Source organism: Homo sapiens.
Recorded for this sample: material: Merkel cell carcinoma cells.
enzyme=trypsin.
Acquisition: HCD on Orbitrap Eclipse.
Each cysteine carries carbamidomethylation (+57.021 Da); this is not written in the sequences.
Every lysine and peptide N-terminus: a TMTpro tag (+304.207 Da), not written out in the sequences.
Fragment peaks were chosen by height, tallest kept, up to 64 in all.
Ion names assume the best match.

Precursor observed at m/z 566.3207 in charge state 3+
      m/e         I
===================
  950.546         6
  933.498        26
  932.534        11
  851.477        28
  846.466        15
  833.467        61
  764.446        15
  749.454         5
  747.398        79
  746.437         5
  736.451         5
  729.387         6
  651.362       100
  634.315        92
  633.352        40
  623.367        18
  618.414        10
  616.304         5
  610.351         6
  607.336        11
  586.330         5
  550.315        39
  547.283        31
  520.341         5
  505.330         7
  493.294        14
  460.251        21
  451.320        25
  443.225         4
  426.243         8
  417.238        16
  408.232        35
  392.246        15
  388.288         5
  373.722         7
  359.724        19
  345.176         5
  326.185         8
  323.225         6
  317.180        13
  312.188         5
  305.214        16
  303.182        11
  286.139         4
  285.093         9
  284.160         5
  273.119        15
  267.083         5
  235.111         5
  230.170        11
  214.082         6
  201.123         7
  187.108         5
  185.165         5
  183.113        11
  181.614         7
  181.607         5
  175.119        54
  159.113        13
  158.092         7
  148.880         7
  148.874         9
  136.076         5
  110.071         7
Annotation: 175.119 is y1, 460.251 is y4, 547.283 is y5, 634.315 is y6, 747.398 is y7, 846.466 is y8, 933.498 is y9, 392.246 is b1, 493.294 is b2, 550.315 is b3, 651.362 is b4, 764.446 is b5, 851.477 is b6, 950.546 is b7, 158.092 is y1-NH3, 273.119 is y2-NH3, 443.225 is y4-NH3, 616.304 is y6-H2O, 729.387 is y7-H2O, 633.352 is b4-H2O, 746.437 is b5-H2O, 833.467 is b6-H2O, 932.534 is b7-H2O, 623.367 is a4, 736.451 is a5, 159.113 is internal SV-CO, 183.113 is internal IS-H2O, 187.108 is internal SV, 201.123 is internal IS, 286.139 is internal GLD, 345.176 is internal ISSG, 305.214 is cleaved tag
ID: STGTISVISSGLDR, 99%
PTMs: only the fixed ones | Monoisotopic mass: 1695.9328 Da | Share of listed intensity explained: 73% | Cleavages seen: 11 of 13 | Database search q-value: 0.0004 | Protein match: Cadherin-3 (CDH3, P22223) | Taxon: Homo sapiens | Observed mass: 1695.940 Da | Residues the ladder does not order: G11-D13